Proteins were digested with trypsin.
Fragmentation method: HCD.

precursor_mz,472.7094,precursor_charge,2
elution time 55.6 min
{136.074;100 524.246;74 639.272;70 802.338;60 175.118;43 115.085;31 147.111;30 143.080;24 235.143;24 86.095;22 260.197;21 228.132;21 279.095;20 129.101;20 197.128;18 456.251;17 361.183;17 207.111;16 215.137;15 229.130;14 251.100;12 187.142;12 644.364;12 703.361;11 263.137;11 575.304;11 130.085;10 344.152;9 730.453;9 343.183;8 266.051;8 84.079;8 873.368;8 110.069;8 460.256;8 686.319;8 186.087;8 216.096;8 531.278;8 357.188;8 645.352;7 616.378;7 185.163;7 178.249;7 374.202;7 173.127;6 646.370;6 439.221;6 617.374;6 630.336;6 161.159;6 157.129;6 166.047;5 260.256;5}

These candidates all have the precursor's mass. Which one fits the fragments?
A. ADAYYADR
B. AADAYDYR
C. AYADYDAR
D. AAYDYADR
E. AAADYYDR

Answer D: AAYDYADR. The number of matched b and y ions is 5 for A, 5 for B, 5 for C, 7 for D and 4 for E.

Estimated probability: 99%
Explained peaks: 136.074 [imm. Y]; 524.246 [y4]; 639.272 [y5]; 802.338 [y6]; 175.118 [y1]; 115.085 [a2]; 143.080 [b2]; 279.095 [internal YD]; 361.183 [y3]; 251.100 [internal YD-CO]; 344.152 [y3-NH3]; 873.368 [y7]